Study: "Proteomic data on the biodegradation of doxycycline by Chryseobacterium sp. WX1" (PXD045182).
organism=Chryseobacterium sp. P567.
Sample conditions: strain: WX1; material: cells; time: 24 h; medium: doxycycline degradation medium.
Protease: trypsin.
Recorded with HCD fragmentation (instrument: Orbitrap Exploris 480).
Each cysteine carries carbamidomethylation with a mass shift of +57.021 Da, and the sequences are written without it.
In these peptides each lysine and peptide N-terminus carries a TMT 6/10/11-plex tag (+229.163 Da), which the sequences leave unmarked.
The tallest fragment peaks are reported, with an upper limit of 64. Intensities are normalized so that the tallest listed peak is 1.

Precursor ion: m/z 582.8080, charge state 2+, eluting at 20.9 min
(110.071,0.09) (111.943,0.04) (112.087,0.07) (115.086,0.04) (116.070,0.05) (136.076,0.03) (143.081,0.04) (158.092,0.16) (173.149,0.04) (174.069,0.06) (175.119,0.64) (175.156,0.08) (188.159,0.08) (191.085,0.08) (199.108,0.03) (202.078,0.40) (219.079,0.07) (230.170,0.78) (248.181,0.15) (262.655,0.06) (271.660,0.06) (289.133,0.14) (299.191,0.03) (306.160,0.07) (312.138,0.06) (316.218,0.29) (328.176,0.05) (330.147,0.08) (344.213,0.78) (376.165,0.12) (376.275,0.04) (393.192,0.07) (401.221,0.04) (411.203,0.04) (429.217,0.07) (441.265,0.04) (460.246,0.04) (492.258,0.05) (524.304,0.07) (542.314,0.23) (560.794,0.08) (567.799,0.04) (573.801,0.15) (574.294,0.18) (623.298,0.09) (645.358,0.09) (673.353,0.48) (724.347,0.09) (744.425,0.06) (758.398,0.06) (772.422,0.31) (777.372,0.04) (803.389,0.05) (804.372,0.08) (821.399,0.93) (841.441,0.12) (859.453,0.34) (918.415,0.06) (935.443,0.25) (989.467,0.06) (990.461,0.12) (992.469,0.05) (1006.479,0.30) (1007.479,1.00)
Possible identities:
* NPTMVSMR	99%
Mods: only the fixed ones
Formula: C45[13C]4H86N13[15N]O14S2
Calculated mass: 1163.5994 Da
Matched intensity: 67%
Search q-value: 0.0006
Precursor neutral mass: 1163.601 Da
Order not fixed by the main ion series: none
Interpreted peaks: 112.09 [imm. R-17] | 158.09 [y1-17] | 175.12 [y1] | 191.09 [int(SM-28)] | 199.11 [int(PT)] | 219.08 [int(SM)] | 230.17 [whole tag] | 289.13 [y2-17] | 306.16 [y2] | 312.14 [int(PTM-18)] | 316.22 [a1] | 330.15 [int(PTM)] | 344.21 [b1] | 376.17 [y3-17] | 393.19 [y3] | 411.20 [y7^2+] | 429.22 [int(PTMV)] | 441.27 [b2] | 492.26 [y4] | 524.30 [b3-18] | 542.31 [b3] | 573.80 [parent-18^2+] | 574.29 [parent-17^2+] | 623.30 [y5] | 645.36 [a4] | 673.35 [b4] | 724.35 [y6] | 744.43 [a5] | 772.42 [b5] | 803.39 [y7-18] | 804.37 [y7-17] | 821.40 [y7] | 841.44 [b6-18] | 859.45 [b6]